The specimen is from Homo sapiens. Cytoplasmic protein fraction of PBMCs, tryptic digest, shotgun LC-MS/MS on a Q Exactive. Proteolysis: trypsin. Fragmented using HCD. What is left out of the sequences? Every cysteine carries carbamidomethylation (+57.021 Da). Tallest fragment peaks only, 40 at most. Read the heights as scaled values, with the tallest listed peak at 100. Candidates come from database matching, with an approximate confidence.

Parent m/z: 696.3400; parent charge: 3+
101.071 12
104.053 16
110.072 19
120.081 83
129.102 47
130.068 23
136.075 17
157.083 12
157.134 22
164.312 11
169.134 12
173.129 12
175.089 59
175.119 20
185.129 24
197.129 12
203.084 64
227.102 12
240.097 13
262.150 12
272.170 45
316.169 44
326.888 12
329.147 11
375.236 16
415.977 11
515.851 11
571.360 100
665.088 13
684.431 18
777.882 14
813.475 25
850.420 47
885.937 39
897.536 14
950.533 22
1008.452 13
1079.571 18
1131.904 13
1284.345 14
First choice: MALAFSEQEEHELPVLSR isolated at M+1
Estimated confidence: fairly high, 90%
Organism: Homo sapiens | Measured neutral mass: 2085.998 Da (M+1 peak)
Peak identities: imm Q 101.07, imm M 104.05, imm H 110.07, imm F 120.08, internal-AL-CO 157.13, internal-PV-CO 169.13, a2 175.09, y1 175.12, internal-AL 185.13, internal-PV 197.13, b2 203.08, y2 262.15, b3 316.17, y3 375.24, y5 571.36, y6 684.43, y7 813.48, y14²⁺ 850.42, y15²⁺ 885.94, y8 950.53, y9 1079.57